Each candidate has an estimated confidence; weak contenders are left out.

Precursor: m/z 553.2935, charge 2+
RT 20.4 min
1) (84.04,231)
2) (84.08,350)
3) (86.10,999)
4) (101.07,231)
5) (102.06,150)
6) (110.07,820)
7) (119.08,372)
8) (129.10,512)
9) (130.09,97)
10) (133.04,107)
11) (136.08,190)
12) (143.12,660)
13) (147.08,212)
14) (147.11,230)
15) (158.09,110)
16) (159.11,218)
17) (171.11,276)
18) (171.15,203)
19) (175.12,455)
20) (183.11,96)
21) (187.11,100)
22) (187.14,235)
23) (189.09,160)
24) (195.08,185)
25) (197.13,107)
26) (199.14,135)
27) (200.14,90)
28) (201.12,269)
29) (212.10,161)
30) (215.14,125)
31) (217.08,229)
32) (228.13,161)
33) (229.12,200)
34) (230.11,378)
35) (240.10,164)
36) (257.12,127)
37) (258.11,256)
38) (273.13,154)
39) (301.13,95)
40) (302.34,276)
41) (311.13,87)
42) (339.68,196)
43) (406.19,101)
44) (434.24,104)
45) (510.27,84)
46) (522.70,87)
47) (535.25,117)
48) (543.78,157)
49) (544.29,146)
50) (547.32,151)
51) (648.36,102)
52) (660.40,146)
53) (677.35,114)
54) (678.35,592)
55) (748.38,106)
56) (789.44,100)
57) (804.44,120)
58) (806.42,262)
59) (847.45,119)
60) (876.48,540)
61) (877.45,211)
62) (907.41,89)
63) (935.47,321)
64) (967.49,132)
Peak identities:
175.12	y1
434.24	y4
547.32	y5
660.40	y6
876.48	y8
230.11	b2
158.09	y1-NH3
212.10	b2-H2O
544.29	prec-H2O++
84.04	imm. E-H2O
86.10	imm. L/I
101.07	imm. Q
102.06	imm. E
Proposed sequence: TQSEILTSAR (prob. 0.99)
Mass error: -4.6 ppm
Intensity explained: 27%
Order taken from the database: T1-Q2, S3-E4, T7-A9

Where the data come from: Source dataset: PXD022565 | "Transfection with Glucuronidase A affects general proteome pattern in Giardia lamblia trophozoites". The sample was sourced from Giardia duodenalis assemblage B. Experimental condition: strain: WBC6; material: trophozoites; genotype: wild type (untransfected); medium: modified TYI-S-33. Protease: trypsin. The measurements used Q Exactive HF as the mass spectrometer and HCD for fragmentation.